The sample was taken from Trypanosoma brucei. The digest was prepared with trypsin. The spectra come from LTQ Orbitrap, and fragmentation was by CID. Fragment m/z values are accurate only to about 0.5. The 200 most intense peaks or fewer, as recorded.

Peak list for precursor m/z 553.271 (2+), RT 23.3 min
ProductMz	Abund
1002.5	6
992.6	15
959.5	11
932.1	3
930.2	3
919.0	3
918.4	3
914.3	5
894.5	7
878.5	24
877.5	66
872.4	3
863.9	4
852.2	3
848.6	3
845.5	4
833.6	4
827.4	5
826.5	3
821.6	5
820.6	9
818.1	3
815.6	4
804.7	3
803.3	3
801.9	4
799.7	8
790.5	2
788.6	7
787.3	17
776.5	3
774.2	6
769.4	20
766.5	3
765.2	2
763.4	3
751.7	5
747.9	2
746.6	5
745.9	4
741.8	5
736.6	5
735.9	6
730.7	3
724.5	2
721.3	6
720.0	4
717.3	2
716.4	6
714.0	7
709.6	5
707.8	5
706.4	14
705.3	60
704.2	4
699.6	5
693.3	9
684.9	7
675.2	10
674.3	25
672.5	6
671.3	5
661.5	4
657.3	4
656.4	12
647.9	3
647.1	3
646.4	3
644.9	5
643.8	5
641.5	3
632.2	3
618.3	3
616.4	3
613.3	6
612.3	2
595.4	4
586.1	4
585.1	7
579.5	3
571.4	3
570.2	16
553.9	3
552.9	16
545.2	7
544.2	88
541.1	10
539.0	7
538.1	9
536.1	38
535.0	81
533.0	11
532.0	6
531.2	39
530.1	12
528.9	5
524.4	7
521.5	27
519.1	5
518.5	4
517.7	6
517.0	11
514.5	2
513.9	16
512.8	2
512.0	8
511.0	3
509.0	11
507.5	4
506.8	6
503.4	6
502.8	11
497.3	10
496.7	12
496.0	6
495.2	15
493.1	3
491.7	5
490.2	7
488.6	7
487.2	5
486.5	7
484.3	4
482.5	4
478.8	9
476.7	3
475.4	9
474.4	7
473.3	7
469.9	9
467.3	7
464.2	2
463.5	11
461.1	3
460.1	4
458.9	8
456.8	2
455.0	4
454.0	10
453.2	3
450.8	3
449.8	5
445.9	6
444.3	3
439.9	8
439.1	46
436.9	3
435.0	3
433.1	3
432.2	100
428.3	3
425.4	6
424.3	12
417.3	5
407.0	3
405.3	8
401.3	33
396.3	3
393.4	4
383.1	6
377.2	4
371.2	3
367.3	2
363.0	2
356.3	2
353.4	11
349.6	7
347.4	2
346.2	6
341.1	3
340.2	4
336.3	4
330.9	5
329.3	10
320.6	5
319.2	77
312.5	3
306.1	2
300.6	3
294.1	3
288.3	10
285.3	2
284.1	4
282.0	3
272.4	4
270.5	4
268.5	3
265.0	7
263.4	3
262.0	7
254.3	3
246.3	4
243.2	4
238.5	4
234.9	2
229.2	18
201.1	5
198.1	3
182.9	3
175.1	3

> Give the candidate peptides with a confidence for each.
- LDGDC(pam)VLGSR 90%

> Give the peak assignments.
175.1 (y1); 229.2 (b2); 319.2 (y3); 353.4 (y6++); 401.3 (b4); 432.2 (y4); 433.1 (y4 isotope); 439.1 (y8++); 496.7 (y9++); 531.2 (y5); 544.2 (precursor-H2O++); 674.3 (b6); 675.2 (b6 isotope); 705.3 (y6); 706.4 (y6 isotope); 769.4 (b7-H2O); 787.3 (b7); 820.6 (y7); 821.6 (y7 isotope); 877.5 (y8); 878.5 (y8 isotope); 992.6 (y9)

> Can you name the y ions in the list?
y1, y3, y4, y5, y6, y7, y8 and y9.

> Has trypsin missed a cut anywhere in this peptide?
No missed cleavages.